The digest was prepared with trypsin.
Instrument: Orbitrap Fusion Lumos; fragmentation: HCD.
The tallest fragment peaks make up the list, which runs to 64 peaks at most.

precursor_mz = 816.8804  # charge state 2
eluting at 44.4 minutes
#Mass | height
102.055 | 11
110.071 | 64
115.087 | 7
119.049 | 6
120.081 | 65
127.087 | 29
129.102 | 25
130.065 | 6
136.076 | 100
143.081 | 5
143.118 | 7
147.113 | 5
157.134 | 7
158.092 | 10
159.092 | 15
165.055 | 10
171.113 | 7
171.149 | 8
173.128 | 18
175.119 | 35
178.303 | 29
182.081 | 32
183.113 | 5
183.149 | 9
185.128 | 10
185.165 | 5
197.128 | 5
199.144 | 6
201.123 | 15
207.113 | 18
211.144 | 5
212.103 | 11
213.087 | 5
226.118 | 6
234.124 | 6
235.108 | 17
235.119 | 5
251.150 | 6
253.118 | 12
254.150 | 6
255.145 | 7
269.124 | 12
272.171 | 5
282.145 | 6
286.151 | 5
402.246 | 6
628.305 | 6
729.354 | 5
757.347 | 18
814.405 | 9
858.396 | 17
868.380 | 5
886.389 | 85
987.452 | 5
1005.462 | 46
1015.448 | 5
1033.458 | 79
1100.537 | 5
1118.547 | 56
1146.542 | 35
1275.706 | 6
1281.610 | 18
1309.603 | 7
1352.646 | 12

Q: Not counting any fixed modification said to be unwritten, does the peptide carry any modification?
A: No, there is none to report.

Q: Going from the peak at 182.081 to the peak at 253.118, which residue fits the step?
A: Subtraction gives 71.037, which matches the residue mass of alanine (A) (71.037).

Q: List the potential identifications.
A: ERVNEEEFIYAAY (very high, 99%)

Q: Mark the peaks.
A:
182.081  y(1)
253.118  y(2)
1005.462  y(8)
286.151  b(2)
628.305  b(5)
757.347  b(6)
886.389  b(7)
1033.458  b(8)
1146.542  b(9)
1309.603  b(10)
235.108  y(2)-H2O
858.396  y(7)-H2O
987.452  y(8)-H2O
269.124  b(2)-NH3
868.380  b(7)-H2O
1015.448  b(8)-H2O
102.055  a(1)
729.354  a(6)
1118.547  a(9)
1281.610  a(10)
115.087  internal-AA-CO
143.081  internal-AA
120.081  imm F
136.076  imm Y

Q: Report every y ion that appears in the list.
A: y1, y2 and y8.

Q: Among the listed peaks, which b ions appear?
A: b2, b5, b6, b7, b8, b9 and b10.